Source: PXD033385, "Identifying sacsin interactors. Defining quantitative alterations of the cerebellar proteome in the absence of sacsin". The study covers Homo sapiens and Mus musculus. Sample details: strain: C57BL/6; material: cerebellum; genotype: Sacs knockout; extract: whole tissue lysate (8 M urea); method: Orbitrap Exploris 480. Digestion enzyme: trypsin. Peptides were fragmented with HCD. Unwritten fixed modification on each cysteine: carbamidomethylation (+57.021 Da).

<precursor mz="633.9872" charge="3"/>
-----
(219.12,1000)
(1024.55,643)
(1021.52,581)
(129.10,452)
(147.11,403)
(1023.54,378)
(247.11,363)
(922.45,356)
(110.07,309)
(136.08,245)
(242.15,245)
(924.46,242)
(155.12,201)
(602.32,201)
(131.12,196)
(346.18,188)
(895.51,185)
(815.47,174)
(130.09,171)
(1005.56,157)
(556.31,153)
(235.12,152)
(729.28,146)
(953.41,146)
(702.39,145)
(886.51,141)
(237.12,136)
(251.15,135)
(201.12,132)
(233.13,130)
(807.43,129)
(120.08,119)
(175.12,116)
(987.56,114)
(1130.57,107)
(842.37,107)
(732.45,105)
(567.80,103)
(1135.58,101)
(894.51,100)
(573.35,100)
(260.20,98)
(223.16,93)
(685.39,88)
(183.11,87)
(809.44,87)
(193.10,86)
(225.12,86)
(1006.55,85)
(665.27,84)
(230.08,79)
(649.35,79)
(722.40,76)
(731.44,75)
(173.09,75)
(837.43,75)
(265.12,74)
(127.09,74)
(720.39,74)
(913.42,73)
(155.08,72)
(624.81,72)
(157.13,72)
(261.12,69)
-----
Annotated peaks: 147.11 y1 +K, 573.35 y5, 702.39 y6 +E, 815.47 y7 +L, 886.51 y8 +A, 987.56 y9 +T, 251.15 b2 +HL, 729.28 b6, 842.37 b7 +L, 913.42 b8 +A, 129.10 y1-H2O, 130.09 y1-NH3, 556.31 y5-NH3, 223.16 a2, 110.07 immonium H
Candidate: HLTM[Oxidation]DDLATALEGNRVK (prob. 0.90)
Modifications: oxidation on M4
Molecular formula: C79H134N24O28S
Calculated monoisotopic mass: 1898.9520 Da
Precursor mass error: -6.4 ppm
Protein match: Branched-chain-amino-acid aminotransferase, cytosolic (Bcat1, P24288)
Protein positions: 310-326
Taxon: Mus musculus
Observed mass: 1898.940 Da
Residues the ladder does not order: H1-L2, T3-D6, G13-V16